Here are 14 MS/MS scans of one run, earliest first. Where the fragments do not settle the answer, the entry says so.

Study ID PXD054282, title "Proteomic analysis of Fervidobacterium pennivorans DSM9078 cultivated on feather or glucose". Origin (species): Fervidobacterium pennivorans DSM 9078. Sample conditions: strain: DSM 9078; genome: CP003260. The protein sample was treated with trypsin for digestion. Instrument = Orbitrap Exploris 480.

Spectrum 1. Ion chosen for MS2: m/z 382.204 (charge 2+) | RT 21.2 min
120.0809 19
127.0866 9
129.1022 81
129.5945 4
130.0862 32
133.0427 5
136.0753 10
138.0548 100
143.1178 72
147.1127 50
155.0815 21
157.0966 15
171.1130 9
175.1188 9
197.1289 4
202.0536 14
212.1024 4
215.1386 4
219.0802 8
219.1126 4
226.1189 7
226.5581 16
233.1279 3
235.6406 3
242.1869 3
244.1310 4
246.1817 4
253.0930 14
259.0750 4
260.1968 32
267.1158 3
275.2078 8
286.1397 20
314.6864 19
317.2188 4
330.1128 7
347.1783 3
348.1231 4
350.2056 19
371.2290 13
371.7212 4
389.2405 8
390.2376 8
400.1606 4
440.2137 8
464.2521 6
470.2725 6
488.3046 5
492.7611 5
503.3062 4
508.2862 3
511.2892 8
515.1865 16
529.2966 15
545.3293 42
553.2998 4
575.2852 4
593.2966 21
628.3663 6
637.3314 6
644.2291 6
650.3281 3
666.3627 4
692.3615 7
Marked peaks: y1-H2O (129.1022), y1-NH3 (130.0862), y1 (147.1127), b2-CH4SO (155.0815), b3-CH4SO (212.1024), b2 (219.0802), y2-H2O (242.1869), y2 (260.1968), int GVE (286.1397), p-CH4SO++ (350.2056), y3-H2O (371.2290), y3 (389.2405), b5-CH4SO (440.2137), y4 (488.3046), y5 (545.3293), b6-CH4SO (553.2998), y6-CH4SO (628.3663), y6 (692.3615)
Top hit: AM(ox)GVELK 0.99
Theoretical neutral mass: 762.3946 Da
Residues the ladder does not order: none
Looks chimeric with: HDFDELDKK, 3+, precursor 382.85. Ions: b2 (253.0930), y2 (275.2078), y3 (390.2376), b3 (400.1606), b4 (515.1865), b5 (644.2291)

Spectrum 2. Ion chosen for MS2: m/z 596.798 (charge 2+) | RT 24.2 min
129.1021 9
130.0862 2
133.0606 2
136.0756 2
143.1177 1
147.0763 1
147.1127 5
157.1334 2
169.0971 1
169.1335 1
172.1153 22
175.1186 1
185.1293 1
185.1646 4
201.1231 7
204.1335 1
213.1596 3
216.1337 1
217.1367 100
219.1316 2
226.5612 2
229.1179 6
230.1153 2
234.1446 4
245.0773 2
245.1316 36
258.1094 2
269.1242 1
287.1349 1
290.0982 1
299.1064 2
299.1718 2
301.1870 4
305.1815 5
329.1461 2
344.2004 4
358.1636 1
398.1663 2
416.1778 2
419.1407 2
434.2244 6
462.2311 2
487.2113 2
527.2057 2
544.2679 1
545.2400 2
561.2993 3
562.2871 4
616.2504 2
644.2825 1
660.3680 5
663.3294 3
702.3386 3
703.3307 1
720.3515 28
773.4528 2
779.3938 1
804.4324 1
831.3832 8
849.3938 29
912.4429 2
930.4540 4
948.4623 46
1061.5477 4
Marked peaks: y1-H2O (129.1021), y1-NH3 (130.0862), y1 (147.1127), int IV-CO (185.1646), int VE-CO (201.1231), int IV (213.1596), y2-H2O (216.1337), a2 (217.1367), int VE (229.1179), int TQ (230.1153), y2 (234.1446), b2 (245.1316), int QE (258.1094), int GTQ-H2O (269.1242), int GTQ (287.1349), y3 (305.1815), int QEA (329.1461), b3 (344.2004), int EGTQ (416.1778), y4 (434.2244), y5-H2O (544.2679), y5 (562.2871), y6 (663.3294), y7-H2O (702.3386), y7-NH3 (703.3307), y7 (720.3515), y8-H2O (831.3832), y8 (849.3938), y9-H2O (930.4540), y9 (948.4623), y10 (1061.5477)
Top hit: MIVEGTQEASK 0.99
Theoretical neutral mass: 1191.5805 Da
Residues the ladder does not order: none

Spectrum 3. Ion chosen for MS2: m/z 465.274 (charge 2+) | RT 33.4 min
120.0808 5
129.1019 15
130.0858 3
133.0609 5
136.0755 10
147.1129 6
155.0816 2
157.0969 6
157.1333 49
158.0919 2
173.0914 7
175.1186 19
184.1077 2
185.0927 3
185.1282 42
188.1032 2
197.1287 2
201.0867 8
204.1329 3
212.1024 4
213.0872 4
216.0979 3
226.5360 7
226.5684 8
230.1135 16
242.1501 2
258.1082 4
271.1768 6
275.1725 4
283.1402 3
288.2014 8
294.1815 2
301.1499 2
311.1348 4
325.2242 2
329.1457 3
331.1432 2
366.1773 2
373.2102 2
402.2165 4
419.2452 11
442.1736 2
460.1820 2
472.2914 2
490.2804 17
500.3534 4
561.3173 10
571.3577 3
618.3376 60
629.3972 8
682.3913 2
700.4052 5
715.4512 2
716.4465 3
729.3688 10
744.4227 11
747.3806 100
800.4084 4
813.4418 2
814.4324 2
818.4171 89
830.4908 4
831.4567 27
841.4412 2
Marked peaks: y1-H2O (129.1019), y1-NH3 (130.0858), y1 (147.1129), a2 (188.1032), y2 (204.1329), b2 (216.0979), y3 (275.1725)
Top hit: NTNLLVAGK 0.55
Looks chimeric with: IAEGAAMIR, 2+, precursor 466.25. Ions: y1 (175.1186), b2 (185.1282), y2 (288.2014), y3 (419.2452), y4 (490.2804), y5 (561.3173), y6 (618.3376), y7 (747.3806), y8 (818.4171)

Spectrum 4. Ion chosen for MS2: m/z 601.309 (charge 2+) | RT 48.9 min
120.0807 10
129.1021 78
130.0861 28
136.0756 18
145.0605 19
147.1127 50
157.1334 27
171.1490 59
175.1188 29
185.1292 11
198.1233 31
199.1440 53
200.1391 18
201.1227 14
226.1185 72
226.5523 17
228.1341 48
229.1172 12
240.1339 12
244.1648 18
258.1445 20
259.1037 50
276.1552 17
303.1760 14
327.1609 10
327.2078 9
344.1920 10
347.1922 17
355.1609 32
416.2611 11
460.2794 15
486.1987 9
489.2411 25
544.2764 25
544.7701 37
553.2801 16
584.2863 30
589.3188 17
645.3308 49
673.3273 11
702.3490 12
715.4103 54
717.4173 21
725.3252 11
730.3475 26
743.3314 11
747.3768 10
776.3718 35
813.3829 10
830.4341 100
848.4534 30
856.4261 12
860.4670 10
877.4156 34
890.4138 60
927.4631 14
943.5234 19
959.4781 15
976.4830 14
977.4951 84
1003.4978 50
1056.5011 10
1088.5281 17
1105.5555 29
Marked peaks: b2 (145.0605), y1 (175.1188), b3 (259.1037), y2 (303.1760), b4-NH3 (355.1609), y3 (416.2611), y6 (715.4103), y7 (830.4341), y8 (943.5234)
Top hit: SGNIDIGELQR 0.99
Theoretical neutral mass: 1200.6099 Da
Residues the ladder does not order: S1-G2, I6-E8
Looks chimeric with: VVINMGVGEGAR, 2+, precursor 601.32. Ions: b2 (199.1440), y5 (489.2411), y7 (645.3308), y8 (776.3718), y9 (890.4138), y10 (1003.4978)

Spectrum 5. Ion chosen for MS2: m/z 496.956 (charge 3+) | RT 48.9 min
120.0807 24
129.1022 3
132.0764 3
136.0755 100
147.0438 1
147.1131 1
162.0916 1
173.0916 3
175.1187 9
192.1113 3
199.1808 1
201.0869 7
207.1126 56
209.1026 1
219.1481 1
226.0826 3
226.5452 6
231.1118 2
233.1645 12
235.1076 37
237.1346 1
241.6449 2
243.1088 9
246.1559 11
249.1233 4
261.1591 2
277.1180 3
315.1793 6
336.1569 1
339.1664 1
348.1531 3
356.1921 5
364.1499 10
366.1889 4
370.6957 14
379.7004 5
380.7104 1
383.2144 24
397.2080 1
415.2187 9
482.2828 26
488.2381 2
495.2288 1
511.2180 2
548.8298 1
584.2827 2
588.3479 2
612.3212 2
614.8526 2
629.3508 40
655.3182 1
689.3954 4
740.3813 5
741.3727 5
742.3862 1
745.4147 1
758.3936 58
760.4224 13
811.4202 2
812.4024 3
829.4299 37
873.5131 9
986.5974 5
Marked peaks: imm(F) (120.0807), y1-H2O (129.1022), y1 (147.1131), a2 (233.1645), b2 (261.1591), y10-H2O++ (548.8298), y5 (588.3479), y11++ (614.8526), y6 (689.3954), y7 (760.4224), y8 (873.5131), y9 (986.5974)
Top hit: FINQIIATGRVEK 0.90
Theoretical neutral mass: 1487.8460 Da
Residues the ladder does not order: F1-I2, N3-Q4, G9-E12

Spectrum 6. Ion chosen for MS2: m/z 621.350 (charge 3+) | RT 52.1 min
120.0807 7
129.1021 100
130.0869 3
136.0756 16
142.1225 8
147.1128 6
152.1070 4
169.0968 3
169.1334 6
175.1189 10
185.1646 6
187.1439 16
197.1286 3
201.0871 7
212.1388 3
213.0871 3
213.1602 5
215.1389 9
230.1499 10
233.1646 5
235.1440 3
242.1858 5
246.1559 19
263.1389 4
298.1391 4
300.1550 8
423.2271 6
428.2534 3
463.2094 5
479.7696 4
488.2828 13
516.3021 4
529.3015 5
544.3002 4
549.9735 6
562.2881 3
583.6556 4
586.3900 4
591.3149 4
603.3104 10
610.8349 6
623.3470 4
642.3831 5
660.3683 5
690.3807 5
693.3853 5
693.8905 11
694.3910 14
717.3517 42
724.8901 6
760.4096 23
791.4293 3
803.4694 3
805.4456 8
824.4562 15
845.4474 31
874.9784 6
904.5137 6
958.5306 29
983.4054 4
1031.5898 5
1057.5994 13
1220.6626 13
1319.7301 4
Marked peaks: imm(Y) (136.0756), y1 (175.1189), int VL-CO (185.1646), a2 (187.1439), b2-H2O (197.1286), int AE (201.0871), int TK-H2O (212.1388), int VL (213.1602), b2 (215.1389), int TK (230.1499), int VY-CO (235.1440), int LK (242.1858), y2 (246.1559), int VY (263.1389), int AEV (300.1550), y7++ (423.2271), int KAEV (428.2534), y8++ (479.7696), y4 (488.2828), y9++ (529.3015), y14+++ (549.9735), y15+++ (583.6556), y5 (603.3104), y10++ (610.8349), b6 (642.3831), y11++ (660.3683), y6 (717.3517), y12++ (724.8901), y13++ (760.4096), b7 (805.4456), y14++ (824.4562), y7 (845.4474), y15++ (874.9784), b8 (904.5137), y8 (958.5306), y9 (1057.5994), y10 (1220.6626), y11 (1319.7301)
Top hit: LTKAEVYVLKNDLEAR 0.99
Theoretical neutral mass: 1861.0309 Da
Residues the ladder does not order: L13-E14

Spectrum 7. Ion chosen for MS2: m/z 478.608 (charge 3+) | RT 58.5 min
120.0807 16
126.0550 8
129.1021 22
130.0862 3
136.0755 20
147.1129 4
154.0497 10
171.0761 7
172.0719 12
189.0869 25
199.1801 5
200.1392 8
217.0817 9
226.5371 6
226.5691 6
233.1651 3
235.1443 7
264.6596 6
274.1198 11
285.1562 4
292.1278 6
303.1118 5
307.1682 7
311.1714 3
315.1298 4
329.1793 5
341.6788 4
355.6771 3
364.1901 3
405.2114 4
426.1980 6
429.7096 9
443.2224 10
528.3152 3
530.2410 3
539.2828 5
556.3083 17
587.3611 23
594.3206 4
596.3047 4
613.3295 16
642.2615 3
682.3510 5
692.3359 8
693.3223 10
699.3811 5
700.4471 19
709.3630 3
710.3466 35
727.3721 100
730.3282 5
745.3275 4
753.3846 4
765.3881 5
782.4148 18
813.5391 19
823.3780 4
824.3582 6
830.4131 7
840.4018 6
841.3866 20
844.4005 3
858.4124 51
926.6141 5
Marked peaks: imm(F) (120.0807), y1-H2O (129.1021), y1-NH3 (130.0862), y1 (147.1129), a2 (189.0869), b2 (217.0817), y5 (587.3611), y6 (700.4471), y8 (926.6141)
Top hit: SEGSFILLGQVRK 0.99
Theoretical neutral mass: 1432.8038 Da
Residues the ladder does not order: S1-E2, G3-F5, G9-R12

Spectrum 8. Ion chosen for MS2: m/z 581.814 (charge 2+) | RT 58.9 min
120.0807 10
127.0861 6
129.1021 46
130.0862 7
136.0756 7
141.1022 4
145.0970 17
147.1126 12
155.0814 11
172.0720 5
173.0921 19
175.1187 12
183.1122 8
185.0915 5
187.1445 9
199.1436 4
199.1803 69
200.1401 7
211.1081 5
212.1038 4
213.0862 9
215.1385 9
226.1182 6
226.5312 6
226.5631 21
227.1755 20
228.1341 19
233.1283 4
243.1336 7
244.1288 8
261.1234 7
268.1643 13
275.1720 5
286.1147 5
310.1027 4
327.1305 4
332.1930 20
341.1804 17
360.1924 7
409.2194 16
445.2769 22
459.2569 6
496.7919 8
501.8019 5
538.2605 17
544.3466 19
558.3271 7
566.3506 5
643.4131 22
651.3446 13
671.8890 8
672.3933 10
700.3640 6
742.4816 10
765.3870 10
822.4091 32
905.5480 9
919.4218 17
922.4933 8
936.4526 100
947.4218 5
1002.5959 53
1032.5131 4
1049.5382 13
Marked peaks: imm(F) (120.0807), y1 (175.1187), a2 (199.1803), b2 (227.1755), int NGN (286.1147), y3 (409.2194), y4 (538.2605), y5 (651.3446), y6 (765.3870), y7 (822.4091), y8-NH3 (919.4218), y8 (936.4526), y9-NH3 (1032.5131), y9 (1049.5382)
Top hit: LLNGNLESFR 0.99
Theoretical neutral mass: 1161.6142 Da
Residues the ladder does not order: S8-F9
Looks chimeric with: ATLNPDKPYVVVLGGAK, 3+, precursor 581.33. Ions: y1 (147.1126), b2 (173.0921), y3 (275.1720), y4 (332.1930), y5 (445.2769), y6 (544.3466), y7 (643.4131), y8 (742.4816), y9 (905.5480), y10 (1002.5959)

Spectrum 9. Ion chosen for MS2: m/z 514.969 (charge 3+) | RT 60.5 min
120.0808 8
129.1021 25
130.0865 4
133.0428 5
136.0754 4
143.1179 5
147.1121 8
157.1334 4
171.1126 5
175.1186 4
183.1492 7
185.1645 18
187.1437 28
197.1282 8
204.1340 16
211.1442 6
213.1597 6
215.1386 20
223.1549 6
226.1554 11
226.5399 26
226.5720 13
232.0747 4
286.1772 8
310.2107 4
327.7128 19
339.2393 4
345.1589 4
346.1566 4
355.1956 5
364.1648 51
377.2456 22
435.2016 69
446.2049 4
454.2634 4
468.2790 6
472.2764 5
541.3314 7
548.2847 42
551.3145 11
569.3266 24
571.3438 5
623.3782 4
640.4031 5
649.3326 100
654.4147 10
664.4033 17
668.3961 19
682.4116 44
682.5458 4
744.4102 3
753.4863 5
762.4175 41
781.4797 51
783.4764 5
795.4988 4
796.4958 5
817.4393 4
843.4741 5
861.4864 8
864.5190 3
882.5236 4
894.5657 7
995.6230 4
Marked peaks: y1-H2O (129.1021), y1-NH3 (130.0865), imm(C(cam)) (133.0428), y1 (147.1121), a2 (183.1492), int IV-CO (185.1645), int TI-CO (187.1437), int TI-H2O (197.1282), y2 (204.1340), b2 (211.1442), int IV (213.1597), int TI (215.1386), int PK (226.1554), int AC(cam) (232.0747), int TLA (286.1772), b3 (339.2393), int LAC(cam) (345.1589), y3-H2O (346.1566), int PKE (355.1956), y3 (364.1648), y4 (435.2016), int TLAC(cam) (446.2049), b4 (468.2790), int KETI (472.2764), a5 (541.3314), y5 (548.2847), b5-H2O (551.3145), b5 (569.3266), y6 (649.3326), a6 (654.4147), b6-H2O (664.4033), int PKETIV (668.3961), b6 (682.4116), y7-H2O (744.4102), a7 (753.4863), y7 (762.4175), b7 (781.4797), y8-H2O (843.4741), y8 (861.4864), b8 (894.5657)
Top hit: LPKETIVITLAC(cam)GK 0.99
Theoretical neutral mass: 1541.8851 Da
Residues the ladder does not order: L1-P2

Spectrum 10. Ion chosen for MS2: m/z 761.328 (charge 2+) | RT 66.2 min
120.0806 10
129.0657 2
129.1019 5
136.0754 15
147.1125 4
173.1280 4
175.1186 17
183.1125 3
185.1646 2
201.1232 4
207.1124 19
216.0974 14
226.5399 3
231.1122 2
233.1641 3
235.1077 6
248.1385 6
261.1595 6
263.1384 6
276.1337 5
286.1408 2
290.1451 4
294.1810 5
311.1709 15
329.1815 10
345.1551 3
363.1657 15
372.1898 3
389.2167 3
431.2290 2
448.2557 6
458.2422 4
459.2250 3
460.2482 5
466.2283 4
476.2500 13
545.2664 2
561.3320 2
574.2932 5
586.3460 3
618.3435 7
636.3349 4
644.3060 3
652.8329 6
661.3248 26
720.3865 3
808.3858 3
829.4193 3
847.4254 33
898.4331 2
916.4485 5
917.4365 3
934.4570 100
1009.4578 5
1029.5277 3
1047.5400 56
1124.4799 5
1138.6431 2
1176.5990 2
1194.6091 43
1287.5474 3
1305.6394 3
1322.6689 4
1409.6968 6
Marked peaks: imm(F) (120.0806), y1-H2O (129.1019), imm(Y) (136.0754), y1 (147.1125), a2 (207.1124), b2 (235.1077), y2 (294.1810), y4 (466.2283), y6 (636.3349), y8 (808.3858), y10 (1009.4578), y11 (1124.4799), y12 (1287.5474)
Top hit: SFYDSNGDGIGDFK 0.90
Theoretical neutral mass: 1520.6420 Da
Residues the ladder does not order: S1-F2, S5-N6, G7-D8, G9-I10, G11-D12
Looks chimeric with: ISQFLSSVSNGIDR, 2+, precursor 761.90. Ions: y1 (175.1186), b2 (201.1232), y2 (290.1451), b3 (329.1815), y4 (460.2482), b4 (476.2500), y5 (574.2932), y6 (661.3248), y8 (847.4254), y9 (934.4570), y10 (1047.5400), y11 (1194.6091), y12 (1322.6689), y13 (1409.6968)

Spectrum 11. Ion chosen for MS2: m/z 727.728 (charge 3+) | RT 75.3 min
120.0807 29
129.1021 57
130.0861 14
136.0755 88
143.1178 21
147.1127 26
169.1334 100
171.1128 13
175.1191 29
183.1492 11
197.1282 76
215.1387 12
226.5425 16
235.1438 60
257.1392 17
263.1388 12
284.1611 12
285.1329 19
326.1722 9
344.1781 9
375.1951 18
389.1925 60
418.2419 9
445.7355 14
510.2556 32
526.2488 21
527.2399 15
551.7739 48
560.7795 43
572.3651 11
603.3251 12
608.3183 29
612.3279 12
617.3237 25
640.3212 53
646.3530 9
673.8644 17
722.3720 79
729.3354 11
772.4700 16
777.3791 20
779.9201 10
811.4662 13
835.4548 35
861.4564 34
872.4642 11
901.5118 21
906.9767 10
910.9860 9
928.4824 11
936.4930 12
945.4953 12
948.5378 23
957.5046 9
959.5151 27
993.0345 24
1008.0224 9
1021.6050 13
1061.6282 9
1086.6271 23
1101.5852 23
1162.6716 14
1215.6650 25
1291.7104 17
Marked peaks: imm(F) (120.0807), y1-H2O (129.1021), y1-NH3 (130.0861), imm(Y) (136.0755), y1 (147.1127), int PV-CO (169.1334), int PV (197.1282), int TL (215.1387), a2 (257.1392), int PVS (284.1611), b2 (285.1329), b6++ (389.1925), b7++ (445.7355), b8++ (510.2556), y4 (526.2488), b4 (527.2399), b9-H2O++ (551.7739), b9++ (560.7795), b10-H2O++ (608.3183), a5 (612.3279), b10++ (617.3237), b5 (640.3212), b11++ (673.8644), y6 (722.3720), b6 (777.3791), y7 (835.4548), y8 (948.5378), y9 (1061.6282), y10 (1162.6716), y11 (1291.7104)
Top hit: HFQNIHIETLILPVSYEK 0.99
Theoretical neutral mass: 2180.1630 Da
Residues the ladder does not order: H1-F2, Q3-N4, P13-V14, S15-E17

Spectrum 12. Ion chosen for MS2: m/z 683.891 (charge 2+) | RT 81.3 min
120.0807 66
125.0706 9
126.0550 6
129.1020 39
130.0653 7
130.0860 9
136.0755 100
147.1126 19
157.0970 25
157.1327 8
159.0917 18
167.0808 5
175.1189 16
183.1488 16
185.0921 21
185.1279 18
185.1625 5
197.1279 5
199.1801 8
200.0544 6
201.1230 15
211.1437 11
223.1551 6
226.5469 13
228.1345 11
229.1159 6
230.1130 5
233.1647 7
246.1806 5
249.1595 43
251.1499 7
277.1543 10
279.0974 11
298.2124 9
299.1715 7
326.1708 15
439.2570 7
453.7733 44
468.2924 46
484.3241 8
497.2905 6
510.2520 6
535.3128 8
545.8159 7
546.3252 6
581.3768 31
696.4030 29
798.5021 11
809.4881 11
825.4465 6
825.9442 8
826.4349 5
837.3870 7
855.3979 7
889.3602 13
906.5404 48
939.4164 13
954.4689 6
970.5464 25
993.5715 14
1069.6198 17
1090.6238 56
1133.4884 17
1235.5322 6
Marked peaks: imm(Y) (136.0755), int PS-CO (157.0970), int PS-H2O (167.0808), y1 (175.1189), int LP-CO (183.1488), int PS (185.0921), int PV (197.1279), int LD-CO (201.1230), int LP (211.1437), int LD (229.1159), a2 (249.1595), b2 (277.1543), int PLD (326.1708), int PLDL (439.2570), y8++ (453.7733), y4 (468.2924), y9++ (497.2905), int PSPLD (510.2520), y10++ (545.8159), y5 (581.3768), y6 (696.4030), y7 (809.4881), y8 (906.5404), y9 (993.5715), y10 (1090.6238)
Top hit: YLPSPLDLPPVR 0.99
Theoretical neutral mass: 1365.7656 Da
Residues the ladder does not order: Y1-L2, P9-V11

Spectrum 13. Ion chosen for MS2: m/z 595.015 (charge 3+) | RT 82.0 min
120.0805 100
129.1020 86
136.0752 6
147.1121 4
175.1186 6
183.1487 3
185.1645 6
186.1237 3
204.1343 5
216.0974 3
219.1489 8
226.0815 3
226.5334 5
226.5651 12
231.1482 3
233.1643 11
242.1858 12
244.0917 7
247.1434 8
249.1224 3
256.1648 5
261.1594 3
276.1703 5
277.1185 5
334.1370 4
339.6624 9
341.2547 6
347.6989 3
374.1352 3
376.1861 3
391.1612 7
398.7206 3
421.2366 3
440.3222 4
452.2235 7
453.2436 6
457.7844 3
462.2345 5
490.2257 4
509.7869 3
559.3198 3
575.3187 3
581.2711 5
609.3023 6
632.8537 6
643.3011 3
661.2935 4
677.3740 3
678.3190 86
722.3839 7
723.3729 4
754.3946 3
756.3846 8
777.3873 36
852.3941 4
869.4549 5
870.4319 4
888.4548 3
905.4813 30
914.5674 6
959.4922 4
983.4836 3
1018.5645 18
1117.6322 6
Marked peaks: y1-H2O (129.1020), y1 (147.1121), y2-H2O (186.1237), y2 (204.1343), b4-H2O (453.2436), y9++ (457.7844), b6 (643.3011), b13++ (677.3740), b7 (756.3846), y9 (914.5674)
Top hit: KENVDGLIGGLKEILGK 0.90
Theoretical neutral mass: 1782.0251 Da
Residues the ladder does not order: K1-G6, G9-E13

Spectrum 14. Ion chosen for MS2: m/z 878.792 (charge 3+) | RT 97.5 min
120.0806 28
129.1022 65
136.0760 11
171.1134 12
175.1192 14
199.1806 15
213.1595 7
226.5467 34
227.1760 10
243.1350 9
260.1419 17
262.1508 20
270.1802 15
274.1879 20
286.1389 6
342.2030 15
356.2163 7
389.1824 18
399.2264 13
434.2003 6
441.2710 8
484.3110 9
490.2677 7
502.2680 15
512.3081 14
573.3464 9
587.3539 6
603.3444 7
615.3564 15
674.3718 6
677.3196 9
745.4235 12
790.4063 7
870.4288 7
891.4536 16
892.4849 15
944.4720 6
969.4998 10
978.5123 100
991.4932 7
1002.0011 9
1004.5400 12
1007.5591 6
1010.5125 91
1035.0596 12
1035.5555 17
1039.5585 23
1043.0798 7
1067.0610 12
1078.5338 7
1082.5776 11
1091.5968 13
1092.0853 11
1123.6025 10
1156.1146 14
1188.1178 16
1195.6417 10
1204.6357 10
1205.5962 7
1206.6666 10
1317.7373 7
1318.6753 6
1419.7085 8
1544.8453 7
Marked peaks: imm(Y) (136.0760), y1 (175.1192), b2 (260.1419), int ELI (356.2163), b3 (389.1824), int KELI (484.3110), b4 (502.2680), y4 (573.3464), b5 (615.3564), y16-CH4SO++ (978.5123), y16-NH3++ (1002.0011), y16++ (1010.5125), y17-CH4SO++ (1035.0596), y17-CH4SO++ isotope (1035.5555), y17++ (1067.0610), y18-CH4SO++ (1091.5968), y18++ (1123.6025), y19-CH4SO++ (1156.1146), y19++ (1188.1178)
Top hit: MKELIPQAYEELIQIM(ox)DRLER 0.90
Theoretical neutral mass: 2633.3557 Da
Residues the ladder does not order: M1-K2, P6-D17, R18-E20